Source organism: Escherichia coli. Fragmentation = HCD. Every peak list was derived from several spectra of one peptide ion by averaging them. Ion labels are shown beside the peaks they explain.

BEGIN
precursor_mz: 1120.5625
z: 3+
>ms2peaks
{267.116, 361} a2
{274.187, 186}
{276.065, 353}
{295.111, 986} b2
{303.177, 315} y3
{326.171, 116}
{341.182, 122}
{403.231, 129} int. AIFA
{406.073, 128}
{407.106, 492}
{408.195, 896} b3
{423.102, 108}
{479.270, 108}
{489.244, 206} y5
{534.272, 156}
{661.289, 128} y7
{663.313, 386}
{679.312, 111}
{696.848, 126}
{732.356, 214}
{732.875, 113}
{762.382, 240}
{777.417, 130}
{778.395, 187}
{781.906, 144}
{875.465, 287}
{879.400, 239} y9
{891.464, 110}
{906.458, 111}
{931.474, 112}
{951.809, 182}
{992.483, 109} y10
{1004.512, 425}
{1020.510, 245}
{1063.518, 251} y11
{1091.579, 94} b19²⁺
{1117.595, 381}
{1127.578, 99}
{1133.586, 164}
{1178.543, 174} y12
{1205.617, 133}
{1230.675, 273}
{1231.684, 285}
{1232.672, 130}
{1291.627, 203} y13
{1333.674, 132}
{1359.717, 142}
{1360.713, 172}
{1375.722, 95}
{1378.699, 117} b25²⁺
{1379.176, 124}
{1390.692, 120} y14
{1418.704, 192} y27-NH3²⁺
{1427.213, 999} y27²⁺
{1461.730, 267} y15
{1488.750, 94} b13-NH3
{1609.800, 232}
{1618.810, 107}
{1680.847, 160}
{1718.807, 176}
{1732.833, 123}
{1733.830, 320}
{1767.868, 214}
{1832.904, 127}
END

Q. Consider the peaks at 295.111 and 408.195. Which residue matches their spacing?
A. The gap is 113.084, which matches leucine or isoleucine (L/I), residue mass 113.084.

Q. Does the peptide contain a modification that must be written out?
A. No modification to report.

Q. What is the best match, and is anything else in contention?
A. MYLVPPVFSQLTEQHQAVIDAIFAGDADGAR
Match confidence: 99%
Runners-up: none

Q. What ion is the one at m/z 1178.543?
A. The signal at m/z 1178.543 corresponds to y12, namely the last 12 residues (DAIFAGDADGAR), charge 1+.

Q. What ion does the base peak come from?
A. m/z 1427.213: y27²⁺, the last 27 residues (PPVFSQLTEQHQAVIDAIFAGDADGAR), charge 2+.